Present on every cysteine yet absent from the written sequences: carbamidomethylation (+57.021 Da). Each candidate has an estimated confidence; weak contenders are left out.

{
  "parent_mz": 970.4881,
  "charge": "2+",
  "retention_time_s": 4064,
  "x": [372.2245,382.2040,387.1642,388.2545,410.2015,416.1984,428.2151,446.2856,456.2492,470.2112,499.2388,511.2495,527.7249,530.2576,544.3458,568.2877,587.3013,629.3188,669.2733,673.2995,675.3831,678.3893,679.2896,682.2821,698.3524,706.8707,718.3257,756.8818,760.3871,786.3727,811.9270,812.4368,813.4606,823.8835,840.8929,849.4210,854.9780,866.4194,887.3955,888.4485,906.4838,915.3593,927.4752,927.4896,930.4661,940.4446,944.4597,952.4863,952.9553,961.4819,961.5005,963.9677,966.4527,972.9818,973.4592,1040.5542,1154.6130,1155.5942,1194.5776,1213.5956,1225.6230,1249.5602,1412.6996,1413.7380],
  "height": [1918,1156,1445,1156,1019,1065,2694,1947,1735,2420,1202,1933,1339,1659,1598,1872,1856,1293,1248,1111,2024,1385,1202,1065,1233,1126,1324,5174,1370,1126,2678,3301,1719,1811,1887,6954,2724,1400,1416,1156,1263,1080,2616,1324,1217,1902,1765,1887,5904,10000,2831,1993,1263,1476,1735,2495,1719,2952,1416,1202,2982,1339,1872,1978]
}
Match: ELGQTWANLDHMVGQLK
Chance of being right: 0.99
Formula: C85H134N24O26S
Theoretical neutral mass: 1938.9622 Da
Precursor error: -0.3 ppm
Share of listed intensity explained: 38%
Bond coverage: 11 of 16
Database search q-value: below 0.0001
Protein: Nesprin-1 (SYNE1, Q8NF91)
Position in protein: 7106-7122
Taxon: Homo sapiens
Stretches of unproven order: E1-L2, G3-Q4, T5-W6, V13-G14, L16-K17
Annotation: y3 at 388.2545, b4-H2O at 410.2015, internal MVGQ at 416.1984, b4 at 428.2151, b5-H2O at 511.2495, y5 at 544.3458, y6 at 675.3831, y13 2+ at 756.8818, b7 at 786.3727, y7 at 812.4368, b15 2+ at 840.8929, y15 2+ at 849.4210, y8 at 927.4752, prec-H2O 2+ at 961.4819, y9 at 1040.5542, y10 at 1154.6130, y11 at 1225.6230

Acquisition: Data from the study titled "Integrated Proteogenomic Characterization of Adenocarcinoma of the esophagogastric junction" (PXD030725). organism=Homo sapiens. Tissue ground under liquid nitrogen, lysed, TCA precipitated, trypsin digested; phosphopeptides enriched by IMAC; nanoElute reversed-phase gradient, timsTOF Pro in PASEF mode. Conditions of this sample: material: esophagogastric junction tissue. Proteolysis: trypsin.